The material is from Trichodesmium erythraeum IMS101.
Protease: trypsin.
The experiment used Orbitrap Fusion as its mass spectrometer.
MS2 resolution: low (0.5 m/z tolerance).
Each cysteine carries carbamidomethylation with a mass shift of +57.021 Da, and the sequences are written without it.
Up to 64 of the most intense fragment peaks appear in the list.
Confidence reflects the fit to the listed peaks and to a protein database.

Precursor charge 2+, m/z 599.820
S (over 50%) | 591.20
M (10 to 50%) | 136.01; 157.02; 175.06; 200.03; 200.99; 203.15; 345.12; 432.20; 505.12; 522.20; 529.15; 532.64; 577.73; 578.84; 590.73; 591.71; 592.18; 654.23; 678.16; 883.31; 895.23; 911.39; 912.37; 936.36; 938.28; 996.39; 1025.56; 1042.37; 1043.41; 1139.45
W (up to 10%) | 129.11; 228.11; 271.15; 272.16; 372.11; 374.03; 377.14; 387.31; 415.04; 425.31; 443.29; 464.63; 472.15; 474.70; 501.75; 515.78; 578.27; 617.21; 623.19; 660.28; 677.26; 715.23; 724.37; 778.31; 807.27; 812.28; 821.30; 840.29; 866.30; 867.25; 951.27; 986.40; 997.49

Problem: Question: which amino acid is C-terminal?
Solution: R = arginine.

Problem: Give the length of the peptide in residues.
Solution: Number of residues: 10.

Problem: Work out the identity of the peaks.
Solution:
- 175.06: y1
- 522.20: y4
- 623.19: y5
- 724.37: y6
- 1042.37: y9
- 677.26: b6
- 840.29: b7
- 911.39: b8
- 157.02: y1-H2O
- 271.15: y2-NH3
- 505.12: y4-NH3
- 660.28: b6-NH3
- 129.11: a1
- 591.20: prec-H2O++
- 591.71: prec-NH3++
- 136.01: Imm-Y
- 912.37: b8 iso1
- 1043.41: y9 iso1

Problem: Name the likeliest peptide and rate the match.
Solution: RGNFTTYAIR
How sure: very high, 99%
Other possibilities: none

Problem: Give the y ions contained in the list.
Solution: y1, y4, y5, y6 and y9.